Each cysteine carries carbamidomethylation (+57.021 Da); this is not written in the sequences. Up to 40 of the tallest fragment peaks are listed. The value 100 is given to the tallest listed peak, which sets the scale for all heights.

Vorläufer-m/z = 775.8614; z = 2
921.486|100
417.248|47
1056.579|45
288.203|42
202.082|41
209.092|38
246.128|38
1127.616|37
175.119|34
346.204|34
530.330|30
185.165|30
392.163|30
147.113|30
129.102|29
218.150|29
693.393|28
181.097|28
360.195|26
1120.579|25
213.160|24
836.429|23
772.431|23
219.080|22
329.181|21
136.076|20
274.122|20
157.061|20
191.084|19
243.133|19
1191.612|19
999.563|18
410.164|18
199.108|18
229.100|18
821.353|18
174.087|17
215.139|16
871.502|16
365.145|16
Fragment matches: 129.102 y1-H2O | 136.076 Y immonium | 147.113 y1 | 199.108 a2 | 209.092 b2-H2O | 218.150 y2 | 329.181 y3-NH3 | 392.163 internal PMY | 410.164 b4-H2O | 417.248 y4 | 530.330 y5 | 693.393 y6 | 921.486 y8
Potential peptides:
#1 EPSNSDPMYLAQAK | 99%
Modifications: none
Error: -0.0 ppm
Explained intensity: 39%
Bond coverage: 6 of 13
Precursor neutral mass: 1549.708 Da
Order not fixed by the main ion series: E1-D6, P7-M8, A11-Q12

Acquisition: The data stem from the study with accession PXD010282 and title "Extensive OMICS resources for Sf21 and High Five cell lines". Organisms in this study: Spodoptera frugiperda and Trichoplusia ni. The proteins were cleaved with trypsin. Fragments with a clear isotope pattern were recalculated as singly charged ions.